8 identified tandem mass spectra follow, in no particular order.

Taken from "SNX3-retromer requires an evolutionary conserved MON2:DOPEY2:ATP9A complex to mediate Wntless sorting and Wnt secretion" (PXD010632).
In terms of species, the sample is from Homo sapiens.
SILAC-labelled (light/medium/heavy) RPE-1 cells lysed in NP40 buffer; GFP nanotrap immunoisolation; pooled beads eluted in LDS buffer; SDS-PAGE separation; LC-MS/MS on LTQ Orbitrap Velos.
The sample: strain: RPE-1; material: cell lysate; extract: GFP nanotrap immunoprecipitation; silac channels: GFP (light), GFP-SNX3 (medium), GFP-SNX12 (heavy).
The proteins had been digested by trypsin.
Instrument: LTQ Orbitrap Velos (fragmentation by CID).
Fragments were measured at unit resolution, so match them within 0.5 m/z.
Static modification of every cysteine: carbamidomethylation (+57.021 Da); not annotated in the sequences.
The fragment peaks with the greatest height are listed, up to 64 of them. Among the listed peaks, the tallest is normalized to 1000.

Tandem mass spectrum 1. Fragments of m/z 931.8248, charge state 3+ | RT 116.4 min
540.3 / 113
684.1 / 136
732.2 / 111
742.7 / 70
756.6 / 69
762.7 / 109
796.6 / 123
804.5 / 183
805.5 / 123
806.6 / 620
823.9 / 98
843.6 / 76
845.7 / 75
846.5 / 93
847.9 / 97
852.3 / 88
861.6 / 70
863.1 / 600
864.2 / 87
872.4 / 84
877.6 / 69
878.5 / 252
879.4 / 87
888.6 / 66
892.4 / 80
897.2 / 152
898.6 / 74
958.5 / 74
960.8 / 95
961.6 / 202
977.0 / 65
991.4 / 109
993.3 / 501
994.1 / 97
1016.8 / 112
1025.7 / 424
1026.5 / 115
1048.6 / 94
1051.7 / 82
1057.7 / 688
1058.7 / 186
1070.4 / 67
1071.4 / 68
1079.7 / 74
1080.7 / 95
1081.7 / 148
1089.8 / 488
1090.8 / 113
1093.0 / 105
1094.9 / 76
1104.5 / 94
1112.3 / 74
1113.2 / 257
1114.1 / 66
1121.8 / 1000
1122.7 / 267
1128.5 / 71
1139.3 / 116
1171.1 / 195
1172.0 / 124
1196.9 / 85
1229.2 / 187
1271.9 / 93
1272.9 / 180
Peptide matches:
#1 YSSDVQEM[Oxidation]ILSSATADR[Label:13C(6)]IPIAVSGVR[Label:13C(6)] - 0.90
Precursor neutral mass: 2792.453 Da
Assigned peaks:
mz,ion
684.1,y13^2+
804.5,y8
805.5,y8 iso1
806.6,y16^2+
863.1,y17^2+
877.6,y25^3+
993.3,y19^2+
1057.7,y20^2+
1079.7,y10
1121.8,y21^2+
1171.1,y22^2+

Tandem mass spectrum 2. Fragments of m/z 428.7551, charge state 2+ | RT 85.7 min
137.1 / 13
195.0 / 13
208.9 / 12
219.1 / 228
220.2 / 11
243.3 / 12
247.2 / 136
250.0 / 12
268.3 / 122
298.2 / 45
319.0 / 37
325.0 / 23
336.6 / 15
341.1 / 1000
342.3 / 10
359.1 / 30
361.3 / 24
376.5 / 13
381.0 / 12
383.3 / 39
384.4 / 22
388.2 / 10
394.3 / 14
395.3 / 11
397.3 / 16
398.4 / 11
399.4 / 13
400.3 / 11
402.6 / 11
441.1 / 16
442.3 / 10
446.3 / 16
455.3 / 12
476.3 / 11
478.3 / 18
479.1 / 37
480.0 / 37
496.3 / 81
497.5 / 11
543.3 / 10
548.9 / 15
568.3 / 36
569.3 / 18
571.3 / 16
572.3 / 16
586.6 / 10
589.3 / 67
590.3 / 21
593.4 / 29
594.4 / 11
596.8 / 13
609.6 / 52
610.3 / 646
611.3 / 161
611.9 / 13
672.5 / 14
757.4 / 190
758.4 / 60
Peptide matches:
#1 VFNIDLK[Label:13C(6)15N(2)] - 0.99
Precursor neutral mass: 855.496 Da
Assigned peaks:
mz,ion
219.1,a2
247.2,b2
268.3,y2
361.3,b3
383.3,y3
496.3,y4
497.5,y4 iso1
589.3,b5
590.3,b5 iso1
593.4,y5-17
594.4,y5-17 iso1
610.3,y5
611.3,y5 iso1
757.4,y6
758.4,y6 iso1

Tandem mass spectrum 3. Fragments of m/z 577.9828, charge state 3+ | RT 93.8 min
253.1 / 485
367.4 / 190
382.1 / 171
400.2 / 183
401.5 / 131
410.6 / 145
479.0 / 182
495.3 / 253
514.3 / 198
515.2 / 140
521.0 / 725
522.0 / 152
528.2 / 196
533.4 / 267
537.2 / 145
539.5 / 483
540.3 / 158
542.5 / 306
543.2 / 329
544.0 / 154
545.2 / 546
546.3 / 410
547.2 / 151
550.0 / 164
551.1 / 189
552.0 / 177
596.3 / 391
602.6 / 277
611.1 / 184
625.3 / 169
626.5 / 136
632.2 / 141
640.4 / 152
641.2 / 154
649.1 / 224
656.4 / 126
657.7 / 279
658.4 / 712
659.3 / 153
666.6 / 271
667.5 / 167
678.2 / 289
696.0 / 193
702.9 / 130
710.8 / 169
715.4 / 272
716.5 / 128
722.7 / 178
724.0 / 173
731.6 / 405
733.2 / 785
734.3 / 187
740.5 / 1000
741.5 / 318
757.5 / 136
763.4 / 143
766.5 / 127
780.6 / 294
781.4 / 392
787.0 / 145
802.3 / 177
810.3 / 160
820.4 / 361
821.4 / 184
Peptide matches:
#1 DHFQLGTLSHTLNIK[Label:13C(6)15N(2)] - 0.99
Precursor neutral mass: 1730.927 Da
Assigned peaks:
mz,ion
253.1,b2
382.1,y3
400.2,b7^2+ or b3
410.6,y7^2+
495.3,y4
528.2,b4
539.5,y14^3+
596.3,y5
641.2,b5
733.2,y6 or b13^2+
740.5,y13^2+
820.4,y7
821.4,y7 iso1

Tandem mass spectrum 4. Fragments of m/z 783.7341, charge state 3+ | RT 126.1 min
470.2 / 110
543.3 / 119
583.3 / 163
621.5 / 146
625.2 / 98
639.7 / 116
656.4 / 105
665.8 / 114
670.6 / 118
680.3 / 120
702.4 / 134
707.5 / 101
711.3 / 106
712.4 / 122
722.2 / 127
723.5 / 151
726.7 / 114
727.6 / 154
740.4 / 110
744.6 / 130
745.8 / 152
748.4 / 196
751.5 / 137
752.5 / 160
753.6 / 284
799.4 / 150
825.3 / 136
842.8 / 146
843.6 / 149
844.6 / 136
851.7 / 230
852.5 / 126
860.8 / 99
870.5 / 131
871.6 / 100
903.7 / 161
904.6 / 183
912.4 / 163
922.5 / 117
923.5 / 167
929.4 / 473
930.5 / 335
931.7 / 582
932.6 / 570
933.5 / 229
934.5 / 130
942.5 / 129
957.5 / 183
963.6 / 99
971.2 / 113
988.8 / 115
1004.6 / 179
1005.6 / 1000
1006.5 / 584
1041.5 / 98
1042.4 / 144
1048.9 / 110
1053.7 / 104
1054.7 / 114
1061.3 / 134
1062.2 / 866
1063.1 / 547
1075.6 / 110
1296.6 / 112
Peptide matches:
#1 LLLFCQEDGK[Label:2H(4)]VICWLCER[Label:13C(6)] - 0.99
Precursor neutral mass: 2348.180 Da
Assigned peaks:
mz,ion
470.2,y3
583.3,y4
711.3,b12^2+
723.5,y11^2+
904.6,b7
912.4,y6-17
929.4,y6
930.5,y6 iso1
931.7,y14^2+ or b15-18^2+
1005.6,y15^2+
1042.4,y7
1062.2,y16^2+

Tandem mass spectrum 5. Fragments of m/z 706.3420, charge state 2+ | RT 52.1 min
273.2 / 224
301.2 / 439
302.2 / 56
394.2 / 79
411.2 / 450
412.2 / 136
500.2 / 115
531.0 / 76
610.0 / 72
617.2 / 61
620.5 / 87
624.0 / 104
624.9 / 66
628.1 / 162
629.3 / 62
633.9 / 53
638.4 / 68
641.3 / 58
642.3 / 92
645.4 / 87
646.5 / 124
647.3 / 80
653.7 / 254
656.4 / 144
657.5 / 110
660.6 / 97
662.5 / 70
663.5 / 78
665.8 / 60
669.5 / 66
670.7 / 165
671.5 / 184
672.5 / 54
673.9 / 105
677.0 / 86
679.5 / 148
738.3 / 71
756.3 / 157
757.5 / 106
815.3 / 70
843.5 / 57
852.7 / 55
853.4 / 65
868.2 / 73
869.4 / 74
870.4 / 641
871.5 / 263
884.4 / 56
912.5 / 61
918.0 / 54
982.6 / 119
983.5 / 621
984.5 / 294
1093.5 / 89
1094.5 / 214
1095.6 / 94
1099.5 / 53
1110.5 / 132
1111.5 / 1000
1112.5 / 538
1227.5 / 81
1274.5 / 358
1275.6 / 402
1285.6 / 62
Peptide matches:
#1 HYQINQQWER[Label:13C(6)15N(4)] - 0.99
Precursor neutral mass: 1410.669 Da
Assigned peaks:
mz,ion
273.2,a2
301.2,b2
411.2,b3-18
500.2,y3
656.4,b5
738.3,y5-18
756.3,y5
853.4,y6-17
870.4,y6
871.5,y6 iso1
884.4,a7
912.5,b7
983.5,y7
984.5,y7 iso1
1093.5,y8-18
1094.5,y8-17
1095.6,y8-17 iso1
1111.5,y8
1112.5,y8 iso1
1227.5,b9
1274.5,y9

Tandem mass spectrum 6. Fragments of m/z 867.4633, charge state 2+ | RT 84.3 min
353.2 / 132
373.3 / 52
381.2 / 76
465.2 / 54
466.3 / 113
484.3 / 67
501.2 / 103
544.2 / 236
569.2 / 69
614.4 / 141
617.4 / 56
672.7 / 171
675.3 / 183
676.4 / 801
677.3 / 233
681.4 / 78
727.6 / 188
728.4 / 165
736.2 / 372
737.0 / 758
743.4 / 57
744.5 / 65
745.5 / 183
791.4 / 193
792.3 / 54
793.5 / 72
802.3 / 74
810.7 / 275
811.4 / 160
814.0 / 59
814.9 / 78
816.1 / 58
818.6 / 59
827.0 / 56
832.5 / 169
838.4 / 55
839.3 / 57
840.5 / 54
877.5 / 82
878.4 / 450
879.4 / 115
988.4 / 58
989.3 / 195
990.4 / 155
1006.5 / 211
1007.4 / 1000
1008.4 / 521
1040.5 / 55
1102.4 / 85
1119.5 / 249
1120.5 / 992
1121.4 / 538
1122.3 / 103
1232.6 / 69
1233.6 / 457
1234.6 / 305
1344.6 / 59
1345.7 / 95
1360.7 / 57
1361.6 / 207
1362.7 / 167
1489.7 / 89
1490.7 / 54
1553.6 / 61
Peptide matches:
#1 LMQQLLESDK[Label:2H(4)]YAER[Label:13C(6)] - 0.99
Precursor neutral mass: 1732.912 Da
Assigned peaks:
mz,ion
373.3,b3
381.2,y3
484.3,b4-17
501.2,b4
544.2,y4
614.4,b5
617.4,y10^2+
676.4,y5
677.3,y5 iso1
681.4,y11^2+
745.5,y12^2+
791.4,y6
792.3,y6 iso1
811.4,y13^2+
838.4,b7-18
839.3,b7-17
878.4,y7
879.4,y7 iso1
989.3,y8-18
1007.4,y8
1008.4,y8 iso1
1040.5,b9-18
1102.4,y9-18
1120.5,y9
1121.4,y9 iso1
1233.6,y10
1234.6,y10 iso1
1344.6,y11-17
1361.6,y11
1362.7,y11 iso1
1489.7,y12
1490.7,y12 iso1
1553.6,b13

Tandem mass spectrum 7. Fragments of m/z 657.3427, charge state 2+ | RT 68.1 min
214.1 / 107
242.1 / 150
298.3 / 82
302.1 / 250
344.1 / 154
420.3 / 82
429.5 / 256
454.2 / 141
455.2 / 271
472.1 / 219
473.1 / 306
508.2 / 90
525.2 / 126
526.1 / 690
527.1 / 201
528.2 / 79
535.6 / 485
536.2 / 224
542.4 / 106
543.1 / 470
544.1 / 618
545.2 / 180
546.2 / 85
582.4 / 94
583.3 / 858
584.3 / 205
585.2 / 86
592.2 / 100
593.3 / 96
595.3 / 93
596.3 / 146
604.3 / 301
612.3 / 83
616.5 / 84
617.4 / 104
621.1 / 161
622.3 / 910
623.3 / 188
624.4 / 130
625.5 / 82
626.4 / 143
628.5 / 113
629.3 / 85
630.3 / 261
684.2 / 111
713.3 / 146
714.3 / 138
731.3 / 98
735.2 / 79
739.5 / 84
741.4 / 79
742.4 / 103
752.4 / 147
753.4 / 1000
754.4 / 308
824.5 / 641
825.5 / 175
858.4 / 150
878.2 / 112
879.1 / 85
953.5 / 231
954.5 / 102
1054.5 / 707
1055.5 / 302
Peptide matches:
#1 QMTEAIGPSTIR[Label:13C(6)15N(4)] - 0.99
Precursor neutral mass: 1312.671 Da
Assigned peaks:
mz,ion
242.1,b2-18
298.3,y2
344.1,b3-17
472.1,b4-18
473.1,b4-17
543.1,b5-18
544.1,b5-17
545.2,b5-17 iso1
583.3,y5
584.3,y5 iso1
713.3,b7-18
731.3,b7
735.2,y7-18
753.4,y7
754.4,y7 iso1
824.5,y8
825.5,y8 iso1
953.5,y9
954.5,y9 iso1
1054.5,y10
1055.5,y10 iso1

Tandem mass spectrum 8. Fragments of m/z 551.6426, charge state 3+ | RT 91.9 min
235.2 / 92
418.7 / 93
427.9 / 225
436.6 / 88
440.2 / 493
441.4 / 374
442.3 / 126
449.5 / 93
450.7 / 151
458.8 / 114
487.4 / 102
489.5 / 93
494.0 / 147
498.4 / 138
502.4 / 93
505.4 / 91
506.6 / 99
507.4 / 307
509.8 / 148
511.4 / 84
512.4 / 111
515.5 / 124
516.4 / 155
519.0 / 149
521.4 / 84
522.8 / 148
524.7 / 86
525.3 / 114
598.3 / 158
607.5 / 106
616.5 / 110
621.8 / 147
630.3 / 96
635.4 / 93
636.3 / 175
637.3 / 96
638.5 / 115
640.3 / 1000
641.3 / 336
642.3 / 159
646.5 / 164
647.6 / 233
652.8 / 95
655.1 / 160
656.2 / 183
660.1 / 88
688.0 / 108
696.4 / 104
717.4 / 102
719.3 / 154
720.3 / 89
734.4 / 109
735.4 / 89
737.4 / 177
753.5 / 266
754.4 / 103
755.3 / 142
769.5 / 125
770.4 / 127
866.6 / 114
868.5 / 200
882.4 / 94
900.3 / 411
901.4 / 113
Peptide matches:
#1 K[Label:13C(6)15N(2)]LEDAATYLSLPSTK[Label:13C(6)15N(2)] - 0.99
Precursor neutral mass: 1651.906 Da
Assigned peaks:
mz,ion
440.2,y4
450.7,b8^2+
458.8,y8^2+
507.4,b9^2+
607.5,b11^2+
636.3,b6
637.3,b6 iso1
640.3,y6
641.3,y6 iso1
719.3,b7-18
720.3,b7-18 iso1
737.4,b7
753.5,y7
754.4,y7 iso1
882.4,b8-18
900.3,b8
901.4,b8 iso1